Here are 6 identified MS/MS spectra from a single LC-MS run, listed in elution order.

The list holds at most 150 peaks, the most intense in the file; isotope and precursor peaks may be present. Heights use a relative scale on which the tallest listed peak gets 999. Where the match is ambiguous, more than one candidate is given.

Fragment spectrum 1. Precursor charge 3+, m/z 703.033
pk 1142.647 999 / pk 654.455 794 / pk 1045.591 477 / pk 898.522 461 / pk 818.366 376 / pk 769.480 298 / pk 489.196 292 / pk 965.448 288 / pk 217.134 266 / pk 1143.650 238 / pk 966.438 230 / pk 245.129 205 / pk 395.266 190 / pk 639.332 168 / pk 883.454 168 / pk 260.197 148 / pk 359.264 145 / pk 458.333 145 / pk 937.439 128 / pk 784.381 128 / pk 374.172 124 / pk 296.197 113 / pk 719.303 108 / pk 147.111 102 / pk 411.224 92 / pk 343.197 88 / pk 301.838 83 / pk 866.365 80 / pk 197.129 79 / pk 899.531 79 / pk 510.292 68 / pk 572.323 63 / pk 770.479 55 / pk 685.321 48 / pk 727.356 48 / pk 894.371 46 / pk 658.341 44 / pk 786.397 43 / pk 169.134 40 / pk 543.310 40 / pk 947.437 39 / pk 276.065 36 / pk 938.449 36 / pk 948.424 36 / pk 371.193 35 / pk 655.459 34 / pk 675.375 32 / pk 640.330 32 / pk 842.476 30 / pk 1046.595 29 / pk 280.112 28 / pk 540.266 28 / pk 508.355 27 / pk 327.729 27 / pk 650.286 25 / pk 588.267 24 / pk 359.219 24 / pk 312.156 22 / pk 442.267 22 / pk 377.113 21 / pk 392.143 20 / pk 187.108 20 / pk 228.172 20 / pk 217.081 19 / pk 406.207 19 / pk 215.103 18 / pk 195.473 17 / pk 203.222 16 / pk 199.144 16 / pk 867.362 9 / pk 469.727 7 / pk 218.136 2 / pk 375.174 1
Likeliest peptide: VKDVTDC[Carbamidomethyl]FPFEDPVVVIK (almost certain, 99%)
Mods: carbamidomethylation on C7
Molecular formula: C97H151N21O29S
Theoretical neutral mass: 2106.0707 Da
Bond coverage: 15 of 17
Peaks accounted for: y1 = 147.11; PV-CO internal = 169.13; DV-CO internal = 187.11; PV internal = 197.13; VV internal = 199.14; DV internal = 215.10; TD internal = 217.08; FP-CO internal = 217.13; FP-CO internal 13C = 218.14; b2 = 228.17; FP internal = 245.13; y2 = 260.20; DC[Carbamidomethyl] internal = 276.07; PVV internal = 296.20; DPV internal = 312.16; y6++ = 327.73; b3 = 343.20; y3 = 359.26; PFE internal = 374.17; PFE internal 13C = 375.17; TDC[Carbamidomethyl] internal = 377.11; FED internal = 392.14; PVVV internal = 395.27; DPVV internal = 411.22; b4 = 442.27; y4 = 458.33; PFED internal = 489.20; b5 = 543.31; y6 = 654.46; y6 13C = 655.46; b6 = 658.34; PFEDPV internal = 685.32; y7 = 769.48; y7 13C = 770.48; b7 = 818.37; y8 = 898.52; y8 13C = 899.53; a8 = 937.44; a8 13C = 938.45; b8-H2O = 947.44; b8-NH3 = 948.42; b8 = 965.45; y9 = 1045.59; y9 13C = 1046.60; y10 = 1142.65; y10 13C = 1143.65

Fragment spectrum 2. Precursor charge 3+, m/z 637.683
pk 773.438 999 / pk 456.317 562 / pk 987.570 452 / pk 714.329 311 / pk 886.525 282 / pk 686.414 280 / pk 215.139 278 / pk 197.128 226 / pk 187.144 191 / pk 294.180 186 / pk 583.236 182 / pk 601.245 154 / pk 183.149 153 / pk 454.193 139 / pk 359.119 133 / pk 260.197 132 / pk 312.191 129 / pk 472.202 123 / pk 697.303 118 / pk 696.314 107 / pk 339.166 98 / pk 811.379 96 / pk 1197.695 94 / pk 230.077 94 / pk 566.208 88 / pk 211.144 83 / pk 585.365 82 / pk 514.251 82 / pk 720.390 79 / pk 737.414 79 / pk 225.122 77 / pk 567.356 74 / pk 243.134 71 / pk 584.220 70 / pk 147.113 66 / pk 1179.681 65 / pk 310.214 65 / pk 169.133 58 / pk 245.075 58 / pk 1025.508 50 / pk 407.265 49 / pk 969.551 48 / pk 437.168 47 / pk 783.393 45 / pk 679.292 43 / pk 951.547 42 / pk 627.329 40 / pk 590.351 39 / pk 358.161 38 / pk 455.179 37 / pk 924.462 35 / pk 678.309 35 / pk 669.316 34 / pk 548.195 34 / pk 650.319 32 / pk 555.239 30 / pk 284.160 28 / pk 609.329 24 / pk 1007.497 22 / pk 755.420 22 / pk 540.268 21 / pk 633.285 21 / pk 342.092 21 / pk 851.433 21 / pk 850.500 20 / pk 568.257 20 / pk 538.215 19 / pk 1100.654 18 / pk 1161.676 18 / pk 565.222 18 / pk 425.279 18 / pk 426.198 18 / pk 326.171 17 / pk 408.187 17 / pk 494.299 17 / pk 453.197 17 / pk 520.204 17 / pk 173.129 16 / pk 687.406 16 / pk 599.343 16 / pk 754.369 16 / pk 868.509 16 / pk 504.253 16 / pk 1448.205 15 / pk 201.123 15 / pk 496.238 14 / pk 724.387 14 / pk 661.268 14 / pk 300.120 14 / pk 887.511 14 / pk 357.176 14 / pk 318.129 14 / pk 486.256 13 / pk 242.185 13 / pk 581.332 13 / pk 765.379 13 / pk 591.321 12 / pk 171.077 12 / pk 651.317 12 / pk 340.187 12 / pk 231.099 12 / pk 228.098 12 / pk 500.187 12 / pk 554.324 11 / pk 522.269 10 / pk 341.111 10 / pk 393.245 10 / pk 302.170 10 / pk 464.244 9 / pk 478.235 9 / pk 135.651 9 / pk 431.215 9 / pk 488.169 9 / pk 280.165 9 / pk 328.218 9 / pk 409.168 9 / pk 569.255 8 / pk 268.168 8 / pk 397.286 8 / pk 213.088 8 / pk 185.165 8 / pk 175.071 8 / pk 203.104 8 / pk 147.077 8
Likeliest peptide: ELNDELPITLSTEPVIK (almost certain, 99%)
Mods: none
Molecular formula: C85H143N19O30
Theoretical neutral mass: 1910.0248 Da
Bond coverage: 13 of 16
Peaks accounted for: y1 = 147.11; PV-CO internal = 169.13; LS-CO internal = 173.13; LP-CO internal = 183.15; PV internal = 197.13; LS internal = 201.12; TE-CO internal = 203.10; LP internal = 211.14; TE-H2O internal = 213.09; a2 = 215.14; b2-H2O = 225.12; ND internal = 230.08; TE internal = 231.10; y2-H2O = 242.19; b2 = 243.13; DE internal = 245.08; y2 = 260.20; TLS-H2O internal = 284.16; PIT-H2O internal = 294.18; STE-H2O internal = 300.12; TLS internal = 302.17; PVI internal = 310.21; PIT internal = 312.19; STE internal = 318.13; EPV internal = 326.17; b3-H2O = 339.17; ELP internal = 340.19; NDE-H2O internal = 341.11; b3 = 357.18; DEL internal = 358.16; NDE internal = 359.12; LSTE internal = 431.22; b4-H2O = 454.19; b4-NH3 = 455.18; y4 = 456.32; b4 = 472.20; b5-H2O = 583.24; b5-NH3 = 584.22; y5 = 585.37; y11-H2O++ = 590.35; b5 = 601.25; b6-H2O = 696.31; b6-NH3 = 697.30; b6 = 714.33; y7 = 773.44; b7 = 811.38; y8-H2O = 868.51; y8 = 886.53; b8 = 924.46; y9-H2O = 969.55; y9 = 987.57; b9-H2O = 1007.50; b9 = 1025.51; y10 = 1100.65

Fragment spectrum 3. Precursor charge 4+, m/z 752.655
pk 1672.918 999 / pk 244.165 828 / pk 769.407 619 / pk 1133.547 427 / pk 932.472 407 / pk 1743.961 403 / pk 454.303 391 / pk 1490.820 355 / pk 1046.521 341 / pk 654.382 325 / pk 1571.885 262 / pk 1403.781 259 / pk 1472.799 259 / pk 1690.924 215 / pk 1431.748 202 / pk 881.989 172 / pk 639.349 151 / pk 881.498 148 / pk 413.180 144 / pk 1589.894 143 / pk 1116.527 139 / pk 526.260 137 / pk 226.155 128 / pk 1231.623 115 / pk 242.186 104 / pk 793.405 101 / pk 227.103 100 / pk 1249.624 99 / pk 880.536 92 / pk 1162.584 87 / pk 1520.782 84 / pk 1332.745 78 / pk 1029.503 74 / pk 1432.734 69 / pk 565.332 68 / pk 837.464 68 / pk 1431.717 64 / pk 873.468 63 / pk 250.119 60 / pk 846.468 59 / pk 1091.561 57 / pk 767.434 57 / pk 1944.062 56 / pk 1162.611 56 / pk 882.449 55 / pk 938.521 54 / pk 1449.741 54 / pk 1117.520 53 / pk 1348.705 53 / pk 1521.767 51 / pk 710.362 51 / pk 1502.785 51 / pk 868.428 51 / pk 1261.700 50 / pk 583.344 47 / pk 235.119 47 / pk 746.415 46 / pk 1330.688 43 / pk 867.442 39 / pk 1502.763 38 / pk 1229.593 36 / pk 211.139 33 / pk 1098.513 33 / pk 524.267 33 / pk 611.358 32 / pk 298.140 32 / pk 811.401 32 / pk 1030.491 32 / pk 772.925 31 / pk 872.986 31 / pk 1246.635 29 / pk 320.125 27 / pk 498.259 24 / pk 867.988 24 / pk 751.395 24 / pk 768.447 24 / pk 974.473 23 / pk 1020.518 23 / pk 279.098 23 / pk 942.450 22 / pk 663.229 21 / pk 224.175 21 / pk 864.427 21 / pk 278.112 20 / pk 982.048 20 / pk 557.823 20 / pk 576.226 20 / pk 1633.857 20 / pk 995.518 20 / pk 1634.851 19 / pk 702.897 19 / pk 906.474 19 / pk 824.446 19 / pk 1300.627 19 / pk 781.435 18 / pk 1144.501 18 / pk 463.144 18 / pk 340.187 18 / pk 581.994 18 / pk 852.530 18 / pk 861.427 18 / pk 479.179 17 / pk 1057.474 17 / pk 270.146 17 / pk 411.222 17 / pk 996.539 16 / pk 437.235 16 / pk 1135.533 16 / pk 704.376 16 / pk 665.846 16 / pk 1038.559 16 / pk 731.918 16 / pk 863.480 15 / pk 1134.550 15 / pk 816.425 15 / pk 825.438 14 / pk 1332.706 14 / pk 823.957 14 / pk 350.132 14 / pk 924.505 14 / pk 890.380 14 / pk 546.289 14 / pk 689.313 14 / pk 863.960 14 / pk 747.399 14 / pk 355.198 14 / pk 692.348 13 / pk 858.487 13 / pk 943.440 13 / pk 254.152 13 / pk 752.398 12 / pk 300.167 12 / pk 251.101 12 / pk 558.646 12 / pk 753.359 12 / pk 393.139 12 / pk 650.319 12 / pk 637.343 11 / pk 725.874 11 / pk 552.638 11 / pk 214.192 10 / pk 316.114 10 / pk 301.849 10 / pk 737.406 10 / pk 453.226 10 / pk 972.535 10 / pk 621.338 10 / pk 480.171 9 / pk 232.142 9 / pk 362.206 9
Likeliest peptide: KIPEWLLPHFAASVTALSNYDAEPIPK (almost certain, 99%)
Mods: none
Molecular formula: C142H215N33O39
Theoretical neutral mass: 3006.5855 Da
Bond coverage: 18 of 26
Peaks accounted for: a2 = 214.19; b2-H2O = 224.18; y2-H2O = 226.16; PE internal = 227.10; PH internal = 235.12; b2 = 242.19; y2 = 244.17; NY-CO internal = 250.12; YD-CO internal = 251.10; NY internal = 278.11; YD internal = 279.10; AEP internal = 298.14; DAE internal = 316.11; IPE internal = 340.19; YDA internal = 350.13; NYD internal = 393.14; AEPI internal = 411.22; PEW internal = 413.18; PHFA internal = 453.23; y4 = 454.30; YDAE internal = 479.18; SNYD internal = 480.17; b9++ = 557.82; y5-H2O = 565.33; y5 = 583.34; PEWLL internal = 639.35; y6 = 654.38; y7 = 769.41; b15-NH3++ = 837.46; a7 = 852.53; b7 = 880.54; y8 = 932.47; b18-H2O++ = 972.54; b19++ = 1038.56; y9 = 1046.52; y10-NH3 = 1116.53; y10-NH3 13C = 1117.52; y10 = 1133.55; y10 13C = 1134.55; y11-NH3 = 1229.59; y11 = 1246.64; b10 = 1261.70; y12-NH3 = 1300.63; b11 = 1332.75; b12 = 1403.78; y26-NH3++ = 1431.75; b13-H2O = 1472.80; b13 = 1490.82; b14-H2O = 1571.89; b14 = 1589.89; b15-H2O = 1672.92; b15 = 1690.92; b16-H2O = 1743.96; b18-H2O = 1944.06

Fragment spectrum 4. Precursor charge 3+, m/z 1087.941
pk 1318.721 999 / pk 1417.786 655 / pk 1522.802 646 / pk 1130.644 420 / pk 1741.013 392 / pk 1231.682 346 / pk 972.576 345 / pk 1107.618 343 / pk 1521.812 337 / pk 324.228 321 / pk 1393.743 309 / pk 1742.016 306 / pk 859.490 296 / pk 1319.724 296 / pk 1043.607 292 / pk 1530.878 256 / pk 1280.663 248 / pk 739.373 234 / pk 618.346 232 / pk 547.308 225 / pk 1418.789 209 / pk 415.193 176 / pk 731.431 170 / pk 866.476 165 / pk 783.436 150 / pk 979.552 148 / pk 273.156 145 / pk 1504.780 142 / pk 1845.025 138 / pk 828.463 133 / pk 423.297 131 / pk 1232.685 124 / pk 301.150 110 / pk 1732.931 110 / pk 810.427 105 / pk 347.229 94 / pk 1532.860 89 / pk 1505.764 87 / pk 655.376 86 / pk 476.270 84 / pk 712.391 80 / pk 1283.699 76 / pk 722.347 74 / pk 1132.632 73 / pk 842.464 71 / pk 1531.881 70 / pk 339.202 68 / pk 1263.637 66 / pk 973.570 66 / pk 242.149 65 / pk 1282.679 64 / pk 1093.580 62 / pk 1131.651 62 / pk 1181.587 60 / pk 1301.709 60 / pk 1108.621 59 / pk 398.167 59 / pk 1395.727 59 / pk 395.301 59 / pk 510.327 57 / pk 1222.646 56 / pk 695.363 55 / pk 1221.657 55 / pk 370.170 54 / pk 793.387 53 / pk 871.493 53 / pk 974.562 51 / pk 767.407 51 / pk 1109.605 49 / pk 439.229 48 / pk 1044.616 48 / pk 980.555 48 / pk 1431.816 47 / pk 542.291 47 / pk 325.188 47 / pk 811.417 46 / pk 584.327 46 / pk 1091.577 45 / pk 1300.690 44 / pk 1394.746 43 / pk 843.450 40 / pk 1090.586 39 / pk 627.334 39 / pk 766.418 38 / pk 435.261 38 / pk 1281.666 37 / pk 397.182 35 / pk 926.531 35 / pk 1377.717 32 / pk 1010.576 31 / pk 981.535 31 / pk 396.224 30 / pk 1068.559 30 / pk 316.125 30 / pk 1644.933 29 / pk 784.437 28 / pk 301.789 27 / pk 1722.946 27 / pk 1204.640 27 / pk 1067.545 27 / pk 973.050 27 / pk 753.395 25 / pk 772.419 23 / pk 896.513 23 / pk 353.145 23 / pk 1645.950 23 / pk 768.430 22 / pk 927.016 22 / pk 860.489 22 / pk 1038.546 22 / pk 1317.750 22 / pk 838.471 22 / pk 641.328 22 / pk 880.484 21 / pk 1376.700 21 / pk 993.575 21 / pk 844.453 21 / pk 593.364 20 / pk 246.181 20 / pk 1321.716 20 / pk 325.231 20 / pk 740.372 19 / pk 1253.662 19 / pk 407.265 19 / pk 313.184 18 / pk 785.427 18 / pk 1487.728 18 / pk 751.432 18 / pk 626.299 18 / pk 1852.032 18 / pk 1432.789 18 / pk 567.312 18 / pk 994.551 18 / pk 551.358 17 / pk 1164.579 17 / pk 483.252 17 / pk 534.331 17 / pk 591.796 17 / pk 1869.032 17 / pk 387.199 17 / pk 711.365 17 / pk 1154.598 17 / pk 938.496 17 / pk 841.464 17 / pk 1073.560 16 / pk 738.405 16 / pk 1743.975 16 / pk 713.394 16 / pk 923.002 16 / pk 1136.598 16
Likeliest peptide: SGGVNPNIAKENVLQPLLVSTSAIQLAAETVK (almost certain, 99%)
Mods: none
Molecular formula: C143H245N39O47
Theoretical neutral mass: 3260.7980 Da
Bond coverage: 24 of 31
Peaks accounted for: LQ internal = 242.15; y2 = 246.18; a4 = 273.16; b4 = 301.15; AIQ internal = 313.18; PLL internal = 324.23; PNI internal = 325.19; PLL internal 13C = 325.23; LQP internal = 339.20; y3 = 347.23; a5 = 387.20; PNIA internal = 396.22; b5-H2O = 397.18; b5-NH3 = 398.17; b5 = 415.19; PLLV internal = 423.30; NPNI internal = 439.23; y4 = 476.27; PLLVS internal = 510.33; y5 = 547.31; y6 = 618.35; b7 = 626.30; b8-NH3 = 722.35; y7 = 731.43; b8 = 739.37; b8 13C = 740.37; b9-NH3 = 793.39; y8-NH3 = 842.46; y8 = 859.49; y8 13C = 860.49; b17++ = 866.48; b18++ = 923.00; y18-NH3++ = 926.53; b10 = 938.50; y9 = 972.58; y10 = 1043.61; y10 13C = 1044.62; b11 = 1067.55; y11 = 1130.64; y11 13C = 1131.65; b12-NH3 = 1164.58; b12 = 1181.59; y12 = 1231.68; y12 13C = 1232.69; b13-NH3 = 1263.64; b13 = 1280.66; b13 13C = 1281.67; y13-H2O = 1300.69; y13-NH3 = 1301.71; y13 = 1318.72; y13 13C = 1319.72; b14-NH3 = 1376.70; b14 = 1393.74; b14 13C = 1394.75; y14 = 1417.79; y14 13C = 1418.79; b15-NH3 = 1504.78; b15 = 1521.81; y15 = 1530.88; y15 13C = 1531.88; y17 = 1741.01; y17 13C = 1742.02; b18 = 1845.03; y18-NH3 = 1852.03

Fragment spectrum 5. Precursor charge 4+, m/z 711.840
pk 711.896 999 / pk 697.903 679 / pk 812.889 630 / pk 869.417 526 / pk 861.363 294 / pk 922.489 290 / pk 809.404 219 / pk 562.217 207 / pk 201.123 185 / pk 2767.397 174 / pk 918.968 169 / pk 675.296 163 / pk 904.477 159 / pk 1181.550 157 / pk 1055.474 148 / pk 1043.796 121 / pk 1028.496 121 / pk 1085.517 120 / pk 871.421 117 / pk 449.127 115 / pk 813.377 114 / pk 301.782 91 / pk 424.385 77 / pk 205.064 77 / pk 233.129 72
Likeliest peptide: M[Oxidation]GEDLIADFVISEVQKYEHENFSK (highly likely, 90%)
Mods: oxidation on M1
Molecular formula: C126H190N30O43S
Theoretical neutral mass: 2843.3324 Da
Bond coverage: 9 of 23
Peaks accounted for: IS internal = 201.12; b2 = 205.06; b4 = 449.13; b5 = 562.22; b6 = 675.30; y13++ = 812.89; b8 = 861.36; y14++ = 869.42; y15++ = 918.97; y18++ = 1085.52; y9 = 1181.55

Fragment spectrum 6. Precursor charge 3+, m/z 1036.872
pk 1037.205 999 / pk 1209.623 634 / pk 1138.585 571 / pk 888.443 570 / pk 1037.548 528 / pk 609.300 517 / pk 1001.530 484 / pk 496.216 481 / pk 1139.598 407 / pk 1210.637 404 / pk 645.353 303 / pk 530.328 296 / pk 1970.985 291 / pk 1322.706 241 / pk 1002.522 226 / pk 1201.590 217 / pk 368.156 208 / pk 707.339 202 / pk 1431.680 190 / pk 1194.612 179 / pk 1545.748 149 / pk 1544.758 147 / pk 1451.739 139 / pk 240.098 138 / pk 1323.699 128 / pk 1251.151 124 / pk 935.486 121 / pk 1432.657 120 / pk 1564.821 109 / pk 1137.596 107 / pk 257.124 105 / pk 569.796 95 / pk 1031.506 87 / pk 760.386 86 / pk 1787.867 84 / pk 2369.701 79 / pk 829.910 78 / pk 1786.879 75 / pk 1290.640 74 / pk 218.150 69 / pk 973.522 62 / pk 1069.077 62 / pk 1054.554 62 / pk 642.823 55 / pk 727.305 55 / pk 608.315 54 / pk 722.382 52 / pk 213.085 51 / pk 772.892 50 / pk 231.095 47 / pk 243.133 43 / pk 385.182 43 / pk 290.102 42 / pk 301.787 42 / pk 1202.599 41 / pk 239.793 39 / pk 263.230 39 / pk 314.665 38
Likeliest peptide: [Gln->pyro-Glu]-QQQQLLNHEVTELLEIAHIQDDLLER (almost certain, 99%)
Mods: cyclisation to pyroglutamate on the N-terminus
Molecular formula: C135H218N38O46
Theoretical neutral mass: 3107.5887 Da
Bond coverage: 17 of 25
Peaks accounted for: TE-H2O internal = 213.09; TE internal = 231.10; b2 = 240.10; EL internal = 243.13; QQ internal = 257.12; y5-NH3++ = 314.67; b3 = 368.16; QQQ internal = 385.18; b4 = 496.22; y4 = 530.33; y9++ = 569.80; b5 = 609.30; b11-H2O++ = 642.82; y5 = 645.35; b12-H2O++ = 707.34; b6 = 722.38; y6 = 760.39; b13++ = 772.89; y7 = 888.44; y8 = 1001.53; b18++ = 1054.55; y9 = 1138.59; y9 13C = 1139.60; b10 = 1201.59; b10 13C = 1202.60; y10 = 1209.62; y10 13C = 1210.64; y11 = 1322.71; y11 13C = 1323.70; b12 = 1431.68; y12 = 1451.74; b13 = 1544.76; b13 13C = 1545.75; y13 = 1564.82; b15 = 1786.88; b17 = 1970.99

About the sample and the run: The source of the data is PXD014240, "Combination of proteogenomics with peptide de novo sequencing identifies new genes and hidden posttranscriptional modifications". Organism(s): Sordaria macrospora. Digestion of the proteins employed trypsin.